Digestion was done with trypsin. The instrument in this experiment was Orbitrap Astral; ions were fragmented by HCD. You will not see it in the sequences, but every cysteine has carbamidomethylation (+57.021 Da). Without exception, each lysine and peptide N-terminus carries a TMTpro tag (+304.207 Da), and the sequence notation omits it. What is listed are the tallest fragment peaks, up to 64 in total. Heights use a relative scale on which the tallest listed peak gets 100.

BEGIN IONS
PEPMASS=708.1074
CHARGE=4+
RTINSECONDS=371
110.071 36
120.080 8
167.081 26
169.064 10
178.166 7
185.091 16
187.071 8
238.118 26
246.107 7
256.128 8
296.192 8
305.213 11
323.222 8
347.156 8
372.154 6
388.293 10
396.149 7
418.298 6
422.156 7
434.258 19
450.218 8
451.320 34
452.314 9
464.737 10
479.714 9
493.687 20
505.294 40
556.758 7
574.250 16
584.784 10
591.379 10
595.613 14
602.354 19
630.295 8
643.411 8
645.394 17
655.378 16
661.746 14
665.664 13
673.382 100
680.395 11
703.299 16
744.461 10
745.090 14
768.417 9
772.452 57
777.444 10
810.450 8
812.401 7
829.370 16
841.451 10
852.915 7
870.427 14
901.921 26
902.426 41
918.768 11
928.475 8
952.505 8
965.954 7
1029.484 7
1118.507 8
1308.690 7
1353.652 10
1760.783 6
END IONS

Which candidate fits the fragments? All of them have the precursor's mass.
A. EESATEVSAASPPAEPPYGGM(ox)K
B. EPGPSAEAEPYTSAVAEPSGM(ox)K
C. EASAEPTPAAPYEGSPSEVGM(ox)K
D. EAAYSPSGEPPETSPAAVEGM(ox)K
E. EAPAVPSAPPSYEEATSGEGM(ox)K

Answer: E
Matched b and y ions by option: 3 for A, 3 for B, 4 for C, 4 for D and 13 for E.

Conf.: 0.99
Fragment assignments: 451.320 y1; 655.378 y3; 841.451 y5; 928.475 y6; 464.737 y6++; 901.921 y14++; 1029.484 y17++; 434.258 b1; 505.294 b2; 602.354 b3; 673.382 b4; 772.452 b5; 1308.690 b11; 591.379 y3-CH4SO; 777.444 y5-CH4SO; 744.461 a5; 238.118 internal PSA-H2O; 246.107 internal TSG; 256.128 internal PSA; 422.156 internal YEE; 574.250 internal PPSYE; 305.213 cleaved tag; 902.426 y14++ isotope